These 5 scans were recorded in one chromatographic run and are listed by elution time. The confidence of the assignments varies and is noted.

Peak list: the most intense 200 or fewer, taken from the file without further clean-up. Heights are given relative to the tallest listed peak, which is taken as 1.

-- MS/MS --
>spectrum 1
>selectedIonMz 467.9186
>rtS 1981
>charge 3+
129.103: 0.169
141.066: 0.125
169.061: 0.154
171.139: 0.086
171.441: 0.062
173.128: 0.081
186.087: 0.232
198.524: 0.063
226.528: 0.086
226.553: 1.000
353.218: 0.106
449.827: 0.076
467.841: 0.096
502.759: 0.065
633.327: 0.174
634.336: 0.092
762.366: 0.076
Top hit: ANLVNKEPEM(ox)LK (strong, 90%)
Share of listed intensity explained: 32%; Backbone bonds with an ion: 4 of 11; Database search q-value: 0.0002; Source protein: Isoleucine--tRNA ligase (ileS, A0A1M7TER0)
What each peak is:
| m/z | ion |
|---|---|
| 186.087 | b2 |
| 633.327 | y5 |
| 129.103 | y1-H2O |
| 169.061 | b2-NH3 |
| 762.366 | y6 |
| 502.759 | y8(2+) |

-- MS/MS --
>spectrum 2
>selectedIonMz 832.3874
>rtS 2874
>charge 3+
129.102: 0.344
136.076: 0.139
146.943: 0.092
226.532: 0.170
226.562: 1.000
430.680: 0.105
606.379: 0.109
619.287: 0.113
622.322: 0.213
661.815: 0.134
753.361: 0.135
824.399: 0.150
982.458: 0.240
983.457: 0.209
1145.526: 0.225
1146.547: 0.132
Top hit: YKDMEKEESPLYGTAMGTGPYK (weak, 60%)
What each peak is:
| m/z | ion |
|---|---|
| 129.102 | y1-H2O |
| 982.458 | y10 |
| 1145.526 | y11 |
| 622.322 | y6 |
| 983.457 | y10 13C |
| 824.399 | y8 |
| 136.076 | Y immonium |
| 753.361 | y7 |

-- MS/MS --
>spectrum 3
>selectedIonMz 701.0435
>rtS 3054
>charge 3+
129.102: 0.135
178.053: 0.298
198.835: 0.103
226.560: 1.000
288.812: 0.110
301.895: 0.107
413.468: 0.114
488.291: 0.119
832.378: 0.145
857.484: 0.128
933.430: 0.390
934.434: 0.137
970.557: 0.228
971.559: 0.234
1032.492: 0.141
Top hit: KVITTAEGGLVVTNDDEIAR (strong, 90%)
Share of listed intensity explained: 45%; Backbone bonds with an ion: 6 of 19; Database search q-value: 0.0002; Source protein: dTDP-4-amino-4,6-dideoxygalactose transaminase (SAMN02745226_02003, A0A1M7THM4)
What each peak is:
| m/z | ion |
|---|---|
| 933.430 | y8 |
| 971.559 | b10 13C |
| 970.557 | b10 |
| 832.378 | y7 |
| 1032.492 | y9 |
| 934.434 | y8 13C |
| 857.484 | b9 |
| 488.291 | y4 |

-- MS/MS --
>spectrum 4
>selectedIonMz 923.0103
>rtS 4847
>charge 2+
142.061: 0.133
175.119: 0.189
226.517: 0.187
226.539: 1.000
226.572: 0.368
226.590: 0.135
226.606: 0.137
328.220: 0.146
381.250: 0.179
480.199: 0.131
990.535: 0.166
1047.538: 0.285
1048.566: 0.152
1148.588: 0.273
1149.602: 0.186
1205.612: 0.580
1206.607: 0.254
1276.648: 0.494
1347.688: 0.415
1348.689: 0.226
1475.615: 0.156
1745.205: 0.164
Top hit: LLTAVAAGTGPDLVYIDR (strong, 90%)
Share of listed intensity explained: 54%; Backbone bonds with an ion: 8 of 17; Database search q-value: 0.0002; Source protein: Carbohydrate ABC transporter substrate-binding protein, CUT1 family (SAMN02745226_01499, A0A1M7T3M6)
What each peak is:
| m/z | ion |
|---|---|
| 1205.612 | y11 |
| 1276.648 | y12 |
| 1347.688 | y13 |
| 1047.538 | y9 |
| 1148.588 | y10 |
| 1206.607 | y11 13C |
| 1348.689 | y13 13C |
| 175.119 | y1 |
| 381.250 | b4-H2O |
| 990.535 | y8 |
| 328.220 | b3 |

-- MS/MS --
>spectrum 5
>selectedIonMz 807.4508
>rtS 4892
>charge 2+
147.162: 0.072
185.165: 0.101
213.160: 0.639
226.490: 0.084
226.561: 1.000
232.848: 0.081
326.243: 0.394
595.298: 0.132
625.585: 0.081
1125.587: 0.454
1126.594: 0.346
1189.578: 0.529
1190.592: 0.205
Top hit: VLLVPTNEELM(ox)IAR (weak, 60%)
What each peak is:
| m/z | ion |
|---|---|
| 213.160 | b2 |
| 1189.578 | y10 |
| 1125.587 | y10-CH4SO |
| 326.243 | b3 |
| 1126.594 | y10-CH4SO 13C |
| 1190.592 | y10 13C |
| 595.298 | y10(2+) |
| 185.165 | a2 |

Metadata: Origin (species): Fervidobacterium gondwanense DSM 13020. The study asks which enzymes thermophilic Fervidobacterium strains use to degrade feather keratin, comparing cells grown on chicken feather or glucose as sole carbon source. This dataset covers the non-keratinolytic strain F. gondwanense DSM 13020, used as a negative control, with both cellular proteome and exoproteome analysed by label-free shotgun proteomics. Experimental condition: strain: DSM 13020; genome: CP126501. Digest: trypsin. Data acquired on Orbitrap Exploris 480.